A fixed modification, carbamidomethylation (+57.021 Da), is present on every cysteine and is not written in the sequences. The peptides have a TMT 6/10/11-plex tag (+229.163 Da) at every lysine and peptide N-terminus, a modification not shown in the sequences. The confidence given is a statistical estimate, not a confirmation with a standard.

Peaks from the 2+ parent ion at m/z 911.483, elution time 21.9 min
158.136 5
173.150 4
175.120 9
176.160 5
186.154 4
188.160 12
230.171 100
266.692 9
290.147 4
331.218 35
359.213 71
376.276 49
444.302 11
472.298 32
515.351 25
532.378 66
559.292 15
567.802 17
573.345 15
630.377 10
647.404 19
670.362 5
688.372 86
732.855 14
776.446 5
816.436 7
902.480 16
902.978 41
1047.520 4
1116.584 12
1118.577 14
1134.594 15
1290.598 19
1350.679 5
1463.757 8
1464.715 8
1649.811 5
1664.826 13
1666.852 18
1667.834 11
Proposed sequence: ELTDQTEEDRK (75%)
Precursor neutral mass: 1820.951 Da
Fragment ions:
- y1 +K, 376.276
- y2 +R, 532.378
- y3 +D, 647.404
- y4 +E, 776.446
- y7 +QTE, 1134.594
- y7(2+), 567.802
- y9 +TD, 1350.679
- y10 +L, 1463.757
- b1 +E, 359.213
- b2 +L, 472.298
- b3 +T, 573.345
- b4 +D, 688.372
- b5 +Q, 816.436
- b9, 1290.598
- y2-NH3, 515.351
- y3-NH3, 630.377
- y7-H2O, 1116.584
- y7-NH3(2+), 559.292
- b4-H2O, 670.362
- a1, 331.218
- a2, 444.302
- p-H2O(2+), 902.480
- p-NH3(2+), 902.978
- tag ion, 230.171

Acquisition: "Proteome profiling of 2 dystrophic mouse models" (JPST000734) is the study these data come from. Source organism: Mus musculus. Sample conditions: strain: C57BL/6 background; material: tibialis anterior muscle; health: mixed: healthy and Duchenne muscular dystrophy models; time: 80 weeks of age; multiplexed genotypes: wild type, mdx, mdx52 (3 mice each); fraction: IEF fraction 41. Digestion protease: trypsin. Which instrument and fragmentation? Q Exactive and HCD.